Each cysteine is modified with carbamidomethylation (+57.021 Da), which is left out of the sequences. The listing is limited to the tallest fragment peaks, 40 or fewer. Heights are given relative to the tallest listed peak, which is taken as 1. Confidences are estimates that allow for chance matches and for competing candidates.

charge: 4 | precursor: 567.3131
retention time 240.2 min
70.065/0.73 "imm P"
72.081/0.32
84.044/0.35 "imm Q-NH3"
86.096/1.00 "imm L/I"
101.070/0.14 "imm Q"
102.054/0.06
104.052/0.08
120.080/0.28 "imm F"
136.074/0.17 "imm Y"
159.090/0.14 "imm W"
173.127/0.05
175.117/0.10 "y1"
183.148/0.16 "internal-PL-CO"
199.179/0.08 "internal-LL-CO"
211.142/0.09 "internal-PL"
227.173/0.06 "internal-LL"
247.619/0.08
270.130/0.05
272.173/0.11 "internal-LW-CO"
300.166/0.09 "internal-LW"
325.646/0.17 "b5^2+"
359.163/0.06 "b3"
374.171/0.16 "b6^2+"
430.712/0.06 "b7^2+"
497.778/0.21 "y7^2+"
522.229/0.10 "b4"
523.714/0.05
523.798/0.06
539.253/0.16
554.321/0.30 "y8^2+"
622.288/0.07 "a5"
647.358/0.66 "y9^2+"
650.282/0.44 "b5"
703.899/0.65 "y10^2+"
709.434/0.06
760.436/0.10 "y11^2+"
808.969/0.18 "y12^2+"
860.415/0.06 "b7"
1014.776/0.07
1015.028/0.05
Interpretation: SRDYQPLLWIFQQLFRR - confident, 99%
Molecular formula: C107H160N30O25; Theoretical neutral mass: 2265.2171 Da; Precursor error: +2.7 ppm; Matched intensity: 86%; Backbone bonds with an ion: 9 of 16; From protein: pre-rRNA 2'-O-ribose RNA methyltransferase FTSJ3 (FTSJ3, Q8IY81); Location: 161-177; Taxon: Homo sapiens

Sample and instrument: Material from Homo sapiens was analysed. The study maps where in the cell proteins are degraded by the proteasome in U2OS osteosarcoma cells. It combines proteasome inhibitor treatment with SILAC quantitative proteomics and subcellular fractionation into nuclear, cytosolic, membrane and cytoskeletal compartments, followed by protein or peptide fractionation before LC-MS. Enzyme: trypsin. Peptide fragmentation: HCD.